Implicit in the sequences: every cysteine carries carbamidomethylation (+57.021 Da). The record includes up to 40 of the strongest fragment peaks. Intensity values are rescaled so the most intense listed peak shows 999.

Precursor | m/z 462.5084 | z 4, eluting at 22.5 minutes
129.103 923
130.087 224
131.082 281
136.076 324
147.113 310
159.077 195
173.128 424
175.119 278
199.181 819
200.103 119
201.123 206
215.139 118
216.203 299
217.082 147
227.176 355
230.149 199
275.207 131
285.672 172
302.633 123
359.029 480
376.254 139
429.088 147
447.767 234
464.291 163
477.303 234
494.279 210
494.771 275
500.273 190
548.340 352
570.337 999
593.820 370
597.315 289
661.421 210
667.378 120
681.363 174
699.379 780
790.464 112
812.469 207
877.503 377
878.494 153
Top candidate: LKEELASAQSELATTKK, 0.99
Elemental formula: C79H139N21O29 | Calculated mass: 1846.0048 Da | Precursor error: -0.1 ppm | Matched intensity: 34% | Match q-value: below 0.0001 | Neutral mass: 1846.004 Da | Order taken from the database: L1-E4, L5-Q9
What each peak is:
129.10,y1-H2O
130.09,y1-NH3
147.11,y1
230.15,y4-H2O++
275.21,y2
376.25,y3
477.30,y4
494.28,y9-H2O++
494.77,y9-NH3++
500.27,b4
548.34,y5
661.42,y6
667.38,b6-NH3
790.46,y7
877.50,y8

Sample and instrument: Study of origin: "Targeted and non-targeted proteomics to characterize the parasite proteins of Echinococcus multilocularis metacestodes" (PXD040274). The sample derives from Echinococcus multilocularis. Conditions of this sample: material: metacestode vesicle tissue; method: nanoLC C18, Q Exactive, data-dependent label-free. The protease used was trypsin. Ions fragmented via HCD.